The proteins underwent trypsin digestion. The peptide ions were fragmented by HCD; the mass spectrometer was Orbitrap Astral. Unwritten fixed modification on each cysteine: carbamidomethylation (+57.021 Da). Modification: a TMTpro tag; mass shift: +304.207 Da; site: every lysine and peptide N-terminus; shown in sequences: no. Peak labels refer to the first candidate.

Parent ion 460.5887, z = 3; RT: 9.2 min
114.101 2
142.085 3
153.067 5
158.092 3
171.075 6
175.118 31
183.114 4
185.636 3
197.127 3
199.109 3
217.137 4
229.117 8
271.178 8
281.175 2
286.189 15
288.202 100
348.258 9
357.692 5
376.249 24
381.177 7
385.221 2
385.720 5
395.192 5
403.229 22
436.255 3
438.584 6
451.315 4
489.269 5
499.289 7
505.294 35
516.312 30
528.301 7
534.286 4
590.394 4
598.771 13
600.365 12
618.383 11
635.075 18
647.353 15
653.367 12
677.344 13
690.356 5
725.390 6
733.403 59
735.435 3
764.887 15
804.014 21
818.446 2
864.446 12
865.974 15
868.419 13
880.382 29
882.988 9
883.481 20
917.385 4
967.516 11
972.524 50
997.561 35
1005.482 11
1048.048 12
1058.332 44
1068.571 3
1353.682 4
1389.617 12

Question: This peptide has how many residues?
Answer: 9 residues in total.

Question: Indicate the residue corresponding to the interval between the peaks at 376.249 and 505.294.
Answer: Measured gap 129.045 versus residue mass 129.043: a match to glutamate (E).

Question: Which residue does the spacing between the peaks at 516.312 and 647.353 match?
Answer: The match is methionine (M): gap 131.041, residue mass 131.040.

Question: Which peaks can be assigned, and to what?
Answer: 158.09: y(1)-NH3; 175.12: y(1); 229.12: internal ID; 271.18: y(2)-NH3; 288.20: y(2); 348.26: a(1); 376.25: b(1); 385.22: y(3)-H2O; 403.23: y(3); 499.29: y(4)-NH3; 505.29: b(2); 516.31: y(4); 600.37: b(3)-H2O; 618.38: b(3); 647.35: y(5); 733.40: b(4); 864.45: b(5)

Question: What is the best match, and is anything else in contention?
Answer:
  AEIDMLDIR (99%)

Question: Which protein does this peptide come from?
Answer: Annexin A4 (ANXA4, P09525), residues 276 to 284.